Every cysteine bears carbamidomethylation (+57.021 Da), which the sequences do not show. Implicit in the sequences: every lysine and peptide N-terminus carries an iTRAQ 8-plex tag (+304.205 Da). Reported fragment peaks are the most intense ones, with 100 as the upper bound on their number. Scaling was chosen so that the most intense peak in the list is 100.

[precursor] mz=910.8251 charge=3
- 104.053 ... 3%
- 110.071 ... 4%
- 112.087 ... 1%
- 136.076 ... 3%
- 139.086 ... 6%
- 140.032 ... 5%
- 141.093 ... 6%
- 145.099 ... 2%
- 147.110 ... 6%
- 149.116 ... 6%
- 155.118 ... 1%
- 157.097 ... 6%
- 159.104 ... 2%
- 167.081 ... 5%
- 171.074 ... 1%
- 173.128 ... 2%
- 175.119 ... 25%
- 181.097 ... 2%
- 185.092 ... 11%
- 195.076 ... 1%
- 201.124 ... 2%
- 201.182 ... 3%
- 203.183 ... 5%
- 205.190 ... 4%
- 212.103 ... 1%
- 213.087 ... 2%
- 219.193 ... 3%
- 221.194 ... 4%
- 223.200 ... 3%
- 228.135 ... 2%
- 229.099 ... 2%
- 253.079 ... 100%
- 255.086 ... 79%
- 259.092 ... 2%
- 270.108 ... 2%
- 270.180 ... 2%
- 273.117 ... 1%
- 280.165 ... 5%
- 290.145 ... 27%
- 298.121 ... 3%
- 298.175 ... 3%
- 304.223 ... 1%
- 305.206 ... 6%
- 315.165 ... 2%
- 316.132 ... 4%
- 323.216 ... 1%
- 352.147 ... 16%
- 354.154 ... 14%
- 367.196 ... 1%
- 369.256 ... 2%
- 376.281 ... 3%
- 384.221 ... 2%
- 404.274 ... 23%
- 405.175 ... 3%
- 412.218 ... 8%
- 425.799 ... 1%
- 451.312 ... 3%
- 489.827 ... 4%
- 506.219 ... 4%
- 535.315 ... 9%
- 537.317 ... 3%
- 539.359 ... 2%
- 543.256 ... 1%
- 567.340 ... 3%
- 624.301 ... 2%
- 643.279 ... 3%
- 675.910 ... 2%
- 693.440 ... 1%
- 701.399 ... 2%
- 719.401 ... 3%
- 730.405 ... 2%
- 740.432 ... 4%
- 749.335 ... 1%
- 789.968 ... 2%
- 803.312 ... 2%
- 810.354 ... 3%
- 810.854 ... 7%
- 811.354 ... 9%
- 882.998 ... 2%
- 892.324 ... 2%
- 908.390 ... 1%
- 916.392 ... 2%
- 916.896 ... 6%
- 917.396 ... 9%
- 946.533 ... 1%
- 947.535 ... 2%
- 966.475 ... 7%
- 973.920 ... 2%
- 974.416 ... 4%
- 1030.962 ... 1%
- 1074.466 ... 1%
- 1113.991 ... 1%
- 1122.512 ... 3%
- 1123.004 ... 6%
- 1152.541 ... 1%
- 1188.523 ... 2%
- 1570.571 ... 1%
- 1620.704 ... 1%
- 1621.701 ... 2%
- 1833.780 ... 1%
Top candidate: KLQVSGEEVADPFEISSMR (prob. 65%) / another sequence or form (prob. 35%)
Neutral mass: 2729.453 Da
Annotated peaks: 175.119 y1, 966.475 y8, 1152.541 y10, 369.256 b1(2+), 425.799 b2(2+), 489.827 b3(2+), 539.359 b4(2+), 675.910 b7(2+), 740.432 b8(2+), 789.968 b9(2+), 882.998 b11(2+), 104.053 immonium M, 112.087 immonium R-NH3

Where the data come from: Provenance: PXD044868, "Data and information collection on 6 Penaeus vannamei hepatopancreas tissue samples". Taxon: Penaeus vannamei. Sample conditions: material: hepatopancreas; treatment: white spot syndrome virus infection; time: 12 h post infection. The digestion used trypsin. These spectra were measured on Q Exactive HF.